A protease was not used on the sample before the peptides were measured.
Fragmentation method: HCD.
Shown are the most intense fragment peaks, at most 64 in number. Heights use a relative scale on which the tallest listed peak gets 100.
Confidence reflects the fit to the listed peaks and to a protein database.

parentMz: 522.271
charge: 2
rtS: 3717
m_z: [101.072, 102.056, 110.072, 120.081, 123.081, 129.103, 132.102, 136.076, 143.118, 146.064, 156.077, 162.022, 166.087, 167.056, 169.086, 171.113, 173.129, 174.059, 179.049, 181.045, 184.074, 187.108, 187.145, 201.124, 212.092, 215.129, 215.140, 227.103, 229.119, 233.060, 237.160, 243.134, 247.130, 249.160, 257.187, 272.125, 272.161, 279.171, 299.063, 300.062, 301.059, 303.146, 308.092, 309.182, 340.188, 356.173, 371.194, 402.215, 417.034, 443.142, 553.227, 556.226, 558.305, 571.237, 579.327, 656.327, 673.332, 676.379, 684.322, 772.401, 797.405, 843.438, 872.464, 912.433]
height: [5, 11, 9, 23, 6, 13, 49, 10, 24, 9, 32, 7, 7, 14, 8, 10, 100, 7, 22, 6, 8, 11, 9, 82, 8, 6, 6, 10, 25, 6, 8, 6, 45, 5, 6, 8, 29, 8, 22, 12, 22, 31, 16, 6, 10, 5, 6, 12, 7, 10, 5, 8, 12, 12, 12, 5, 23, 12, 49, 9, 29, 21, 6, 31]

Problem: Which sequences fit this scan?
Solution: {"KPDDDILDI": "confident, 99%"}

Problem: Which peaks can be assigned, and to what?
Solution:
y1 132.102
y2 247.130
b5 571.237
b6 684.322
b7 797.405
b8 912.433
y2-H2O 229.119
b5-H2O 553.227
a6 656.327
int PDDD 443.142
int PDDDI 556.226

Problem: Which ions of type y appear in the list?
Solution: y1 and y2.

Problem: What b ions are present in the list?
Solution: b5, b6, b7 and b8.